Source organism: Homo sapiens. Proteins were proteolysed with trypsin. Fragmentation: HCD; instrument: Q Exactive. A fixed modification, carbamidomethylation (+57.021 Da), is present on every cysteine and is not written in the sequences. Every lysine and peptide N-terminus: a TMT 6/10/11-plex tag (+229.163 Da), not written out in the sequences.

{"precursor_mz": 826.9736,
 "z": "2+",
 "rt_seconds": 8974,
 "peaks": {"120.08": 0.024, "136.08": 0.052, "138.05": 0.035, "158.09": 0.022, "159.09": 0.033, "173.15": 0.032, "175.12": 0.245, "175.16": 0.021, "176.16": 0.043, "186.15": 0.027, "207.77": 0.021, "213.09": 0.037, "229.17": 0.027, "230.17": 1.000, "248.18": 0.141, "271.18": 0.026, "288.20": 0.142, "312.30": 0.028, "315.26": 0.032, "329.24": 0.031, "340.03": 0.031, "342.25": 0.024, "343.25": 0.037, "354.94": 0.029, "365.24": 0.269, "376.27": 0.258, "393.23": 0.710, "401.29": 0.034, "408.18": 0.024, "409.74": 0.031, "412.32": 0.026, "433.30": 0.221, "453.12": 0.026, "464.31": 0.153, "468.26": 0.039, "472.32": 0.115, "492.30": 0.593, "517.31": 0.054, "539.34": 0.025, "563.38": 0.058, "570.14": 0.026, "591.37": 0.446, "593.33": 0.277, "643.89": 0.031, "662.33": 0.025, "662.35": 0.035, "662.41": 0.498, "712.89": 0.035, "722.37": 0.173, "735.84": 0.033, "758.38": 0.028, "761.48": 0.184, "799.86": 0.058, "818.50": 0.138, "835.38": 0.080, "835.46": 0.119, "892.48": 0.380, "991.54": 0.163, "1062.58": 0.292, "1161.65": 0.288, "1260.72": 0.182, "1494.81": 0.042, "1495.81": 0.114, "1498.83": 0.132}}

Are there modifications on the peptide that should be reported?
No.

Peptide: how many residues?
Residue count: 11.

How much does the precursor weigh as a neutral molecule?
1651.933 Da; that is (m/z − 1.00728) times 2.

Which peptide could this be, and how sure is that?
{"YVVAVGLECGK": "high"}

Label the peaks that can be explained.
{"Y immonium": 136.08, "tag ion": 230.17, "a1": 365.24, "y1": 376.27, "b1": 393.23, "y2": 433.30, "a2": 464.31, "b2": 492.30, "a3": 563.38, "b3": 591.37, "y3": 593.33, "b4": 662.41, "y4": 722.37, "b5": 761.48, "b6": 818.50, "y5": 835.46, "y6": 892.48, "y7": 991.54, "y8": 1062.58, "y9": 1161.65, "y10": 1260.72}